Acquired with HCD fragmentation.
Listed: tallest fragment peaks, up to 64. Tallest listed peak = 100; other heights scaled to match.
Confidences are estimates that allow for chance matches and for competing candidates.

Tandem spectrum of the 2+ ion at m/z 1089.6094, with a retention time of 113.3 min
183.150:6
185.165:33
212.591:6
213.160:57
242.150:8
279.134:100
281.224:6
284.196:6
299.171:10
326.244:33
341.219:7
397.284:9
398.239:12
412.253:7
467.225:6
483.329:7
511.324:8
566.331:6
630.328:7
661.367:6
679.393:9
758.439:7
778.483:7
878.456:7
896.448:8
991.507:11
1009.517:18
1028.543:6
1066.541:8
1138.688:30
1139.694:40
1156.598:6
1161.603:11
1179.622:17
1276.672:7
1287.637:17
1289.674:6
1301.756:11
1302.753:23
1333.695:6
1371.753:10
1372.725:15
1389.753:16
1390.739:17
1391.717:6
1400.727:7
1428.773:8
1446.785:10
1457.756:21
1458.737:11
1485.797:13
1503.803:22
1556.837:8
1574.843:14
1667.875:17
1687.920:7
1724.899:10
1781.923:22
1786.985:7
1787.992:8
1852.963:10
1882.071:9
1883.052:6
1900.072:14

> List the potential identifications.
- LVLAGGPLGLMQAVLDHTIPY	probable

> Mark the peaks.
y2+ 279.134; b2+ 213.160; b3+ 326.244; a2+ 185.165; b14-H2O+ 1302.753; y17+ 1781.923; y13+ 1457.756; y11+ 1287.637; y15+ 1667.875; b19+ 1900.072; y18+ 1852.963; int. QAV 299.171; y16+ 1724.899; b4+ 397.284; b19-H2O+ 1882.071; b18+ M+1 1787.992; int. LAG 242.150; b6+ 511.324; b9+ 778.483; y12+ 1400.727; y5+ 630.328; int. VLAG 341.219; b18+ 1786.985; a6+ 483.329; int. QAVL 412.253; b19-NH3+ 1883.052; int. LDHT 467.225; y10+ 1156.598; y9+ 1028.543; int. VLA 284.196

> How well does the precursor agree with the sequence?
A theoretical m/z of 1089.6032 puts the error at +5.7 ppm.

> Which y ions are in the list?
y2, y5, y9, y10, y11, y12, y13, y15, y16, y17 and y18.